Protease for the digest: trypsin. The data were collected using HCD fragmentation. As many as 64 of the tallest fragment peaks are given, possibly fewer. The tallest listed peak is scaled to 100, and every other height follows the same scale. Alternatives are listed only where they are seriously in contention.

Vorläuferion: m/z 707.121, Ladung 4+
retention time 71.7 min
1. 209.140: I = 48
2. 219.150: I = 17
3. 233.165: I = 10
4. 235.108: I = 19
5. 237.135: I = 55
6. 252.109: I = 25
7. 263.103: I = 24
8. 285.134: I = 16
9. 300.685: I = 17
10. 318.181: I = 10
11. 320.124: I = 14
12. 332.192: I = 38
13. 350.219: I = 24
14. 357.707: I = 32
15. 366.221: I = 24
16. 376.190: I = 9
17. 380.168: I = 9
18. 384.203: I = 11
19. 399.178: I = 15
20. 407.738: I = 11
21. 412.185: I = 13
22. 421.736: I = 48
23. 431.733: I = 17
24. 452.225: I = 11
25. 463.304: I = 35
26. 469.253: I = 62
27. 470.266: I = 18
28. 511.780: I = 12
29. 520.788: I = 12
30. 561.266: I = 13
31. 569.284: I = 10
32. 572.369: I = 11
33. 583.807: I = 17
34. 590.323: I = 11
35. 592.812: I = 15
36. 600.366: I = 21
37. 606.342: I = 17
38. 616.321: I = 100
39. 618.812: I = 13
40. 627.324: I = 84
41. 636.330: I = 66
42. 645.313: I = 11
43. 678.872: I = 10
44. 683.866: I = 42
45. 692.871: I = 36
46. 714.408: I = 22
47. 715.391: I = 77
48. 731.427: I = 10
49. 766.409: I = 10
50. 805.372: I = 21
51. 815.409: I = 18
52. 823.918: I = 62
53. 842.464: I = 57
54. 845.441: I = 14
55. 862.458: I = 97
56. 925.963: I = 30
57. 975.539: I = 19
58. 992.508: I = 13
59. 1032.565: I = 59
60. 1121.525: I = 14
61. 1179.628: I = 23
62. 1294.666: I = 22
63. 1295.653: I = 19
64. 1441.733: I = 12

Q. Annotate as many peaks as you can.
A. 332.192 is y3 +NAK, 469.253 is y4 +H, 616.321 is y5 +F, 715.391 is y6 +V, 862.458 is y7 +F, 431.733 is y7^2, 975.539 is y8 +L, 1032.565 is y9 +G, 1179.628 is y10 +F, 590.323 is y10^2, 1294.666 is y11 +D, 1441.733 is y12 +F, 992.508 is y18^2, 237.135 is b2 +HV, 350.219 is b3 +L, 463.304 is b4 +I, 600.366 is b5 +H, 300.685 is b5^2, 714.408 is b6 +N, 357.707 is b6^2, 842.464 is b7 +Q, 421.736 is b7^2, 470.266 is b8^2 +P, 520.788 is b9^2 +T, 592.812 is b11^2 +SG, 636.330 is b12^2 +S, 692.871 is b13^2 +L, 766.409 is b14^2 +F, 823.918 is b15^2 +D, 925.963 is b17^2 +FG, 452.225 is y4-NH3, 511.780 is b9-H2O^2, 583.807 is b11-H2O^2, 627.324 is b12-H2O^2, 683.866 is b13-H2O^2, 815.409 is b15-NH3^2, 1295.653 is b23-H2O^2, 209.140 is a2, 572.369 is a5, 235.108 is int. FD-CO, 252.109 is int. HN, 263.103 is int. FD, 285.134 is int. FH, 318.181 is int. FGL, 320.124 is int. DFG, 376.190 is int. LFD, 380.168 is int. HNQ, 384.203 is int. VFH, 399.178 is int. FHN

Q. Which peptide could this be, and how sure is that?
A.
  HVLIHNQPTSGSLFDFGLFVFHNAK [99%]

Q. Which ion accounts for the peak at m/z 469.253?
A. What appears at m/z 469.253 is y4, namely the last 4 residues (HNAK), charge 1+.

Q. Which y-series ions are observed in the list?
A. y3, y4, y5, y6, y7, y8, y9, y10, y11, y12 and y18.

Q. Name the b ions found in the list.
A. b2, b3, b4, b5, b6, b7, b8, b9, b11, b12, b13, b14, b15 and b17.